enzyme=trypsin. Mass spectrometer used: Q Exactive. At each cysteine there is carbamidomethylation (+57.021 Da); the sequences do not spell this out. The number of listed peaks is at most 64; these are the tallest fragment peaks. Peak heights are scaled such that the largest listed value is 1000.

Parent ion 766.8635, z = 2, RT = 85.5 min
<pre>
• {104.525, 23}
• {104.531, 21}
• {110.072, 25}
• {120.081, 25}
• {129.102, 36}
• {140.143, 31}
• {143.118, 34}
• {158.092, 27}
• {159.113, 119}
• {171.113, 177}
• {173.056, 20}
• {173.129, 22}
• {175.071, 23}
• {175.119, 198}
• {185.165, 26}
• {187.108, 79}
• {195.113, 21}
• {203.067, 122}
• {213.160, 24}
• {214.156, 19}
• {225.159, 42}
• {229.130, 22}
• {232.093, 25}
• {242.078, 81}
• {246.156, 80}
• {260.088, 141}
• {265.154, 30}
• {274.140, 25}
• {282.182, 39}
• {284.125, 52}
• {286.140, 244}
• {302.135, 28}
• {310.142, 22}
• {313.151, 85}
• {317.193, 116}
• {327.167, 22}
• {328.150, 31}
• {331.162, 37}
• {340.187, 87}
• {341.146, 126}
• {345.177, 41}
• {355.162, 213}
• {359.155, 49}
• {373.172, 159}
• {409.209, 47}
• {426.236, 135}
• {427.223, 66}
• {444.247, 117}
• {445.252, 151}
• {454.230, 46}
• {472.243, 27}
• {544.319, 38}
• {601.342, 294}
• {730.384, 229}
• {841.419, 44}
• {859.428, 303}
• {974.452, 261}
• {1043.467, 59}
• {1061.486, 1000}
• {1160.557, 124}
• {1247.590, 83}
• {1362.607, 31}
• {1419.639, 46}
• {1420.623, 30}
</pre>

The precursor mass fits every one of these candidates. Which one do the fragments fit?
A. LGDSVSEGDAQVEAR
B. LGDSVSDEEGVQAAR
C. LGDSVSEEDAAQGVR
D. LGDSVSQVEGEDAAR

LGDSVSDEEGVQAAR, listed as B. b and y ions matched in the spectrum: 12 for A, 18 for B, 12 for C and 13 for D.

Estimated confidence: confident
Fragment annotation:
a2: 143.118
y1-17: 158.092
SV-28 internal: 159.113
b2: 171.113
GD internal: 173.056
DS-28 internal: 175.071
y1: 175.119
SV internal: 187.108
DS internal: 203.067
y2-17: 229.130
GDS-18 internal: 242.078
y2: 246.156
GDS internal: 260.088
SVS internal: 274.140
DSV-18 internal: 284.125
b3: 286.140
DSV internal: 302.135
y3: 317.193
a4: 345.177
b4-18: 355.162
GDSV internal: 359.155
b4: 373.172
a5: 444.247
y4: 445.252
b5-18: 454.230
b5: 472.243
y5: 544.319
y6: 601.342
y7: 730.384
y8-18: 841.419
y8: 859.428
y9: 974.452
y10-18: 1043.467
y10: 1061.486
y11: 1160.557
y12: 1247.590
y13: 1362.607
y14: 1419.639